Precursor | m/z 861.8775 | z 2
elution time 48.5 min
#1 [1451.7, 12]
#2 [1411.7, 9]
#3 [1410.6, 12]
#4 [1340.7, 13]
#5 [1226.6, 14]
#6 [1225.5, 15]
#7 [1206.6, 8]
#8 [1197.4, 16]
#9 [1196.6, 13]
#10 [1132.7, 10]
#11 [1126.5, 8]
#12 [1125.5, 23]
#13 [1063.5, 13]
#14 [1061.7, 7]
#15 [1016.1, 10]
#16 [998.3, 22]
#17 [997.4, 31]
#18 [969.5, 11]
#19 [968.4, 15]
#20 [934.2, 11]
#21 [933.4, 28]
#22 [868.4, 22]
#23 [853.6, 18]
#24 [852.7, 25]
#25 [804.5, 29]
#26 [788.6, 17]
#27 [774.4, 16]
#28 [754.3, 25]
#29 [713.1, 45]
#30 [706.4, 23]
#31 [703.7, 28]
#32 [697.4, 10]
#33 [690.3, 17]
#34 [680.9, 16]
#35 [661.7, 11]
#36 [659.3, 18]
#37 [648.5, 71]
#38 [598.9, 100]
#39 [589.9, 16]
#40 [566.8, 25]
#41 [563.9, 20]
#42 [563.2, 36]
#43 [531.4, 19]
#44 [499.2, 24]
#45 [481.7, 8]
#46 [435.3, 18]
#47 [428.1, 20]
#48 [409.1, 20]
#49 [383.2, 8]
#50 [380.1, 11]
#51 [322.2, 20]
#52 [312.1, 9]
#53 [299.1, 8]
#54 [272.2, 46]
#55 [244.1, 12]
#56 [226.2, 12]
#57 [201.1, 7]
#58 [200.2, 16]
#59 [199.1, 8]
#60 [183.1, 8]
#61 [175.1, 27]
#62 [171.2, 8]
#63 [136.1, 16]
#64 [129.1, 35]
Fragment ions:
175.1 y1
299.1 b2
322.2 y2
428.1 b3
435.3 y3
499.2 a4 or y8²⁺
563.2 y9²⁺
589.9 y10-H2O²⁺
598.9 y10²⁺
648.5 y11²⁺
697.4 y5
713.1 y12²⁺
754.3 y6
788.6 y13²⁺
852.7 parent-H2O²⁺
868.4 y7
997.4 y8
998.3 y8+i
1125.5 y9
1126.5 y9+i
1196.6 y10
Top hit: FC[+47.9847]EVAKENGM[+15.9949]DIFR - good, 90%
Mods: trioxidation on C2 and oxidation on M10 | Calculated mass: 1721.7389 Da | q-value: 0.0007 | Neutral mass: 1721.740 Da | Residues the ladder does not order: M10-D11

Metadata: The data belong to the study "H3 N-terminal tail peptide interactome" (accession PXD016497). The sample was obtained from Xenopus laevis. Conditions of this sample: material: egg extract; extract: biotinylated H3.3 N-terminal tail peptide pull-down, streptavidin beads. Proteolysis was carried out with trypsin. Instrument used: Orbitrap Fusion. Fragmentation used: HCD. Expect fragment mass errors of up to 0.5 m/z.